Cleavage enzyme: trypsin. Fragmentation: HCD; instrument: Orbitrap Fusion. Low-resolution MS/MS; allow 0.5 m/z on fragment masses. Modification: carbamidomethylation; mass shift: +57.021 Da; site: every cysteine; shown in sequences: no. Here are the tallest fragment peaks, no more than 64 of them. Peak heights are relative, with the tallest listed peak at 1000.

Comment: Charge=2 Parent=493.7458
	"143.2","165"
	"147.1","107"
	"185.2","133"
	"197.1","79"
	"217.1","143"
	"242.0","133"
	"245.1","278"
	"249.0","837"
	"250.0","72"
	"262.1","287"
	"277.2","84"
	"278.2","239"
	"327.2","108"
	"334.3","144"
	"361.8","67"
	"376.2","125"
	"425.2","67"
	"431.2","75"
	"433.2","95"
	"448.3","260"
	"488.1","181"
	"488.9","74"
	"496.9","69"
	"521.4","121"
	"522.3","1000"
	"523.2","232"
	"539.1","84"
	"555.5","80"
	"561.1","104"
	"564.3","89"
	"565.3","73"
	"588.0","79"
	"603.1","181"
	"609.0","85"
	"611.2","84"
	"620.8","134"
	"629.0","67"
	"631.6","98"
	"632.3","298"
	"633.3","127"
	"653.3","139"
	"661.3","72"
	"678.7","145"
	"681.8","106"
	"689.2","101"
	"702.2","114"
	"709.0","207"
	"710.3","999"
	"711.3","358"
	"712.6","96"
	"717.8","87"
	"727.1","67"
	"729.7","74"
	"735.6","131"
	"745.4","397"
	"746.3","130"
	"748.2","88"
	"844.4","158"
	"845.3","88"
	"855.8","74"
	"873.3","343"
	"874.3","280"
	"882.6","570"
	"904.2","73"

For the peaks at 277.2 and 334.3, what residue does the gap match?
Delta = 57.1; match: glycine (G) (residue mass 57.0).

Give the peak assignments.
y4 at 522.3 | y6 at 710.3 | a2 at 249.0 | y6 M+1 at 711.3 | y7 at 873.3 | y2 at 278.2 | y4 M+1 at 523.2 | b3 at 334.3 | y5 at 653.3 | y5^2 at 327.2 | y1 at 147.1 | b2 at 277.2 | y3 at 425.2

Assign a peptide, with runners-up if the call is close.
{"LYGMPFMK": "99%"}